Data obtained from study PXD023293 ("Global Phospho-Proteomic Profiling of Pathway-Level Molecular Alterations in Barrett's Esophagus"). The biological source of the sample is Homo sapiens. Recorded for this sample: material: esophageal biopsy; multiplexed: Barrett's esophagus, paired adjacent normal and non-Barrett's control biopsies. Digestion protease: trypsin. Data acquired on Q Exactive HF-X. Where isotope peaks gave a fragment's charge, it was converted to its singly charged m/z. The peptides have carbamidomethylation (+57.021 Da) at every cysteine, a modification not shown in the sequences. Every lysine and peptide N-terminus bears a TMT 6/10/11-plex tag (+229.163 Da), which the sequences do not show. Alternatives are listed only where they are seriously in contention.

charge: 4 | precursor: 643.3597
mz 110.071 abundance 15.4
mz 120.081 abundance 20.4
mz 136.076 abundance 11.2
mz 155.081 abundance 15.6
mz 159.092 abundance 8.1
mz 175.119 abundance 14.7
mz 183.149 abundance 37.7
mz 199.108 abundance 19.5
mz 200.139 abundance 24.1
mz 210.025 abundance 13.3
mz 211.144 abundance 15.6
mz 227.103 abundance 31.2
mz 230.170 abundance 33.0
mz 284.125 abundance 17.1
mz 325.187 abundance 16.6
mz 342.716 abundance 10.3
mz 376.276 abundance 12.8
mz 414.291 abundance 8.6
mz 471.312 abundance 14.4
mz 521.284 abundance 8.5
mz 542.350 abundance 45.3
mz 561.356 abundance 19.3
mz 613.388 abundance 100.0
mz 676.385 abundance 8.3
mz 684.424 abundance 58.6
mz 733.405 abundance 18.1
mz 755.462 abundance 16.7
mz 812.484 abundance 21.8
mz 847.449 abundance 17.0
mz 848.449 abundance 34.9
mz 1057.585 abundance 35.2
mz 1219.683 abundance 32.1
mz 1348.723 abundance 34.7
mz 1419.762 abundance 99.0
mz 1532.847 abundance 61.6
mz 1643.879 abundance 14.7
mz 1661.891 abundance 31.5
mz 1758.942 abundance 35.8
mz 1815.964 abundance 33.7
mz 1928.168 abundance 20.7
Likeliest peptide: ALGAAAAGPELAELQEMWKR (0.99)
Modified residues: only the fixed ones
Formula: C109[13C]8H190N28[15N]2O32S
Calculated monoisotopic mass: 2569.4092 Da
Explained intensity: 69%
Bond coverage: 13 of 19
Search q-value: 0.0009
Protein match: Spectrin beta chain, non-erythrocytic 2 (SPTBN2, O15020)
Location: 1553-1572
Measured neutral mass: 2569.410 Da
Fragment ions: 175.119: y1, 1219.683: y7, 1348.723: y8, 1419.762: y9, 1532.847: y10, 1661.891: y11, 1758.942: y12, 1815.964: y13, 414.291: b2, 471.312: b3, 542.350: b4, 613.388: b5, 684.424: b6, 755.462: b7, 812.484: b8, 1643.879: y11-H2O, 155.081: int GP, 199.108: int PE-CO, 227.103: int PE, 284.125: int GPE, 159.092: immonium W, 230.170: tag ion